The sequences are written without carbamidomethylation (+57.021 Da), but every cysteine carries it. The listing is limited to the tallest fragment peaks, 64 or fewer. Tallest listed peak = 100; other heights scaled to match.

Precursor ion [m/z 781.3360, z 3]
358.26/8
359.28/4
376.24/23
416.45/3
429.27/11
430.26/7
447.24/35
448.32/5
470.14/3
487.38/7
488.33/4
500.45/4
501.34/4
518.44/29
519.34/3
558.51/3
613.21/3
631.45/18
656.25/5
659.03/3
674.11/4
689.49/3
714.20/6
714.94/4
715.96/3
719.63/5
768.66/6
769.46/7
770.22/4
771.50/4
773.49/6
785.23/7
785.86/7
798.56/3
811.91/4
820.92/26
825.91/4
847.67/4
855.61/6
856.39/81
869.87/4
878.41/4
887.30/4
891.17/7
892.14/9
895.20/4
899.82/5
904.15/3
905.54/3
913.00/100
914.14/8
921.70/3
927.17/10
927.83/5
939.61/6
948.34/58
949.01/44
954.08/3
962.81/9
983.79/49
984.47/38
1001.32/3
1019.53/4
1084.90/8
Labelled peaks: 358.26 [y3-H2O]; 376.24 [y3]; 429.27 [y4-H2O]; 447.24 [y4]; 448.32 [y4 iso1]; 518.44 [y5]; 519.34 [y5 iso1]; 558.51 [y12²⁺]; 631.45 [y6]; 773.49 [y8]; 820.92 [b16²⁺]; 856.39 [b17²⁺]; 887.30 [b8]; 913.00 [b18²⁺]; 948.34 [b19²⁺]; 983.79 [b20²⁺]; 1001.32 [b9]
Call: AAS[Phospho]SM[Oxidation]DLDNPEEAAAAALAANSR
Confidence in the match: toss-up
Alternatives: AASS[Phospho]M[Oxidation]DLDNPEEAAAAALAANSR (toss-up)
Precursor neutral mass: 2340.986 Da

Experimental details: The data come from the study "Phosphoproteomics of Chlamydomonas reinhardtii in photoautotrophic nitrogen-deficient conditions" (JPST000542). Sample conditions: organism: Chlamydomonas reinhardtii; material: cells; genotype: tar1-1 mutant; medium: photoautotrophic, nitrogen-deficient, air with 5% CO2. The protein sample was treated with trypsin for digestion. Data acquired on LTQ Orbitrap. Fragment tolerance: 0.5 m/z.